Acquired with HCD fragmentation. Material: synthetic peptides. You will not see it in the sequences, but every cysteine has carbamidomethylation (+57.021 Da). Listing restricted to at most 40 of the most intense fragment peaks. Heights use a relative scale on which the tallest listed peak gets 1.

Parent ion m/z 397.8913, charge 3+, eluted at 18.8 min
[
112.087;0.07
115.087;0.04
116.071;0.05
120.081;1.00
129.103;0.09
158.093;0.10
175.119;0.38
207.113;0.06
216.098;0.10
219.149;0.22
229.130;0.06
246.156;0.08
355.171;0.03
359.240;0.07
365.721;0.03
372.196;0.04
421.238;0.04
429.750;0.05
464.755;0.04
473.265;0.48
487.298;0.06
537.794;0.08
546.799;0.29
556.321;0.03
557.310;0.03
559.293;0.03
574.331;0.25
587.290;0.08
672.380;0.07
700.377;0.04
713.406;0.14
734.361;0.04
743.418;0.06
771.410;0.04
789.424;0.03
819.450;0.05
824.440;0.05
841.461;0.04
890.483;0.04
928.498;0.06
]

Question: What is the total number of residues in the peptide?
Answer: It contains 10 residues.

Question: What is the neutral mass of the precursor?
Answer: 1190.652 Da; that is (m/z − 1.00728) times 3.

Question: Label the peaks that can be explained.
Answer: 112.087 [imm R-NH3]; 120.081 [imm F]; 158.093 [y1-NH3]; 175.119 [y1]; 216.098 [internal SQ]; 219.149 [a2]; 246.156 [y2]; 359.240 [y3]; 365.721 [y6++]; 421.238 [y7-NH3++]; 429.750 [y7++]; 464.755 [b8-H2O++]; 473.265 [y8++]; 487.298 [y4]; 537.794 [y9-H2O++]; 546.799 [y9++]; 556.321 [y5-H2O]; 557.310 [y5-NH3]; 574.331 [y5]; 713.406 [y6-NH3]; 841.461 [y7-NH3]; 928.498 [b8-H2O]

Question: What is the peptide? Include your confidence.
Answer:
#1 VFSQRSQLAR (confidence 99%)

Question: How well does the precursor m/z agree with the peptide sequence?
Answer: Theoretical m/z 397.8913; mass error +0.1 ppm.

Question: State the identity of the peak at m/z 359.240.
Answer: Assignment for m/z 359.240: y3, i.e. the last 3 residues (LAR), charge 1+.